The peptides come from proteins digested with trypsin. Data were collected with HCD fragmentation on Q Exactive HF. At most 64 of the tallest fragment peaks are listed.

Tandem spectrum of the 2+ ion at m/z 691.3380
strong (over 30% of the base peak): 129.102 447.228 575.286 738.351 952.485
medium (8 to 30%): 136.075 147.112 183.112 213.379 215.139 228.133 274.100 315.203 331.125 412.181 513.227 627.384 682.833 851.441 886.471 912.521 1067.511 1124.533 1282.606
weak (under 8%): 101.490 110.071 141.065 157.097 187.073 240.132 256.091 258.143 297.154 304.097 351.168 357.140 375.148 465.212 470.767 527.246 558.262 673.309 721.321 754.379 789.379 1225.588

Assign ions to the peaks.
129.102 (a_2), 136.075 (imm Y), 157.097 (b_2), 215.139 (internal TI), 240.132 (b_3-H2O), 258.143 (b_3), 297.154 (b_4-H2O), 331.125 (internal GTGN(deam)), 375.148 (internal TGN(deam)T), 412.181 (b_5-H2O), 447.228 (y_4), 513.227 (b_6-H2O), 558.262 (y_5-NH3), 575.286 (y_5), 682.833 (parent-NH3^2), 721.321 (y_6-NH3), 738.351 (y_6), 789.379 (b_8-H2O), 851.441 (y_7), 952.485 (y_8), 1067.511 (y_9), 1124.533 (y_10), 1225.588 (y_11), 1282.606 (y_12)

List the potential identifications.
1. VGTGN(deam)TIYQGTNR	99%

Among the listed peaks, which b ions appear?
b2 and b3.

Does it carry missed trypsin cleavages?
The peptide contains none.

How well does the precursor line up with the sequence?
With a calculated m/z of 691.3390, the error comes to -1.4 ppm.

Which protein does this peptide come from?
Outer membrane receptor proteins, mostly Fe transport (SAMN05192540_0870, A0A1H4KCH4, Maribacter dokdonensis), residues 387 to 399 (not unique: other genes encoding it, 1).